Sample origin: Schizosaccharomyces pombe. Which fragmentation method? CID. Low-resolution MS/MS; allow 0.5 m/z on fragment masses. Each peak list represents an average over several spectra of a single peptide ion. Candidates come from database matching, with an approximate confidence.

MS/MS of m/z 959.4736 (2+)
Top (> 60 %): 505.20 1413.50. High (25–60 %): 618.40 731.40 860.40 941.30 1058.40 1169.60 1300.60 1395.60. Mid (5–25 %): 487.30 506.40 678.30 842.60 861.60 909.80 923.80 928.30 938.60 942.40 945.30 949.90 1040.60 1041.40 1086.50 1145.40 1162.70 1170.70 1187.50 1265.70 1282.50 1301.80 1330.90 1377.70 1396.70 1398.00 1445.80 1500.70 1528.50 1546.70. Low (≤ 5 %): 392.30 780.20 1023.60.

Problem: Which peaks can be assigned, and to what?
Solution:
505.20,y(4)
618.40,y(5) +I
731.40,y(6) +L
860.40,y(7) +E
1086.50,y(9) +LI
1445.80,y(12) +DDE
1546.70,y(13) +T
945.30,b(9)
1058.40,b(10) +I
1187.50,b(11) +E
1300.60,b(12) +L
1413.50,b(13) +I
1500.70,b(14) +S
928.30,b(9)-NH3
1169.60,b(11)-H2O
1282.50,b(12)-H2O
1395.60,b(13)-H2O
506.40,y(4) 13C
861.60,y(7) 13C
1170.70,b(11)-H2O 13C
1396.70,b(13)-H2O 13C

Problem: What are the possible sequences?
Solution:
1) GSNLTDDELIELISENR [0.99]

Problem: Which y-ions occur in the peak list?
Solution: y4, y5, y6, y7, y9, y12 and y13.